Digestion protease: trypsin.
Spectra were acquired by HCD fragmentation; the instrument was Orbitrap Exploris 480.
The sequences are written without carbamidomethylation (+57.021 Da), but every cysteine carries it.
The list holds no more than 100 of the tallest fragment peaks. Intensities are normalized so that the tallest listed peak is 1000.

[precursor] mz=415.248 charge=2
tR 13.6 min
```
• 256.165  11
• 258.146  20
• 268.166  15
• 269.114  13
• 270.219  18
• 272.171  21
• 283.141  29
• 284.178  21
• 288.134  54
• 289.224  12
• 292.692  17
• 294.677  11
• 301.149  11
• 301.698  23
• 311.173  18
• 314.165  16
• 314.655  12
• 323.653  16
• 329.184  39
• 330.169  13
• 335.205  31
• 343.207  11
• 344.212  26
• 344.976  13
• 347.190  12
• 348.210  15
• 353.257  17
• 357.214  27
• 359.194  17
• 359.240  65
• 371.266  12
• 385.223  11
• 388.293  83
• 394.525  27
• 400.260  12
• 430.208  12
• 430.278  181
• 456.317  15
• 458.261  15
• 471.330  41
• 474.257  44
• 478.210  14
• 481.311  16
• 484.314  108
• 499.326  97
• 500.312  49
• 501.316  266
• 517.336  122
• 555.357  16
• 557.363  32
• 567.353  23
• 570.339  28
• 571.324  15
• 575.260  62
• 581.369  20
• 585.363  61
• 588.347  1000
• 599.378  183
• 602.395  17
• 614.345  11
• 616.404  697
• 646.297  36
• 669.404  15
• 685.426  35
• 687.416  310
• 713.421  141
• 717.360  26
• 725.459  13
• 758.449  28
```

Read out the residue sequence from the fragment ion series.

Neutral mass 828.481 Da (precursor m/z 415.248, 2+).

We read the y series from the C-terminus, starting from water plus a proton (19.018):
y? 359.240: +340.222 = residues not identified by this step
y? 430.278: +71.038 = A
y? 501.316: +71.038 = A
y? 588.347: +87.031 = S
y? 687.416: +99.069 = V
y? 758.449: +71.033 = A
Step from the last y ion to MH+: 71.04 = A

So far the sequence reads AAVSAA<gap 340.222>, with masses in place of the unread parts.

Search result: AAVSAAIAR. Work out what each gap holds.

IAR accounts for the 340.222 gap (calc. 340.222).
Whole peptide: calculated 828.482 Da, measured 828.481.

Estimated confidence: 0.99
Assigned peaks: y6 (588.35), y7 (687.42), y5 (501.32), y4 (430.28), y3 (359.24), b4 (329.18), y7-18(2+) (335.21), y6-18 (570.34), y8 (758.45), y7(2+) (344.21), AVS internal (258.15), b4-18 (311.17), y7-18 (669.40), y6-17 (571.32), y6(2+) (294.68)
Looks chimeric with: LAAPMDGR, 2+, precursor 415.71. Ions: b3 (256.17), y4 (478.21), y5 (575.26), y6 (646.30)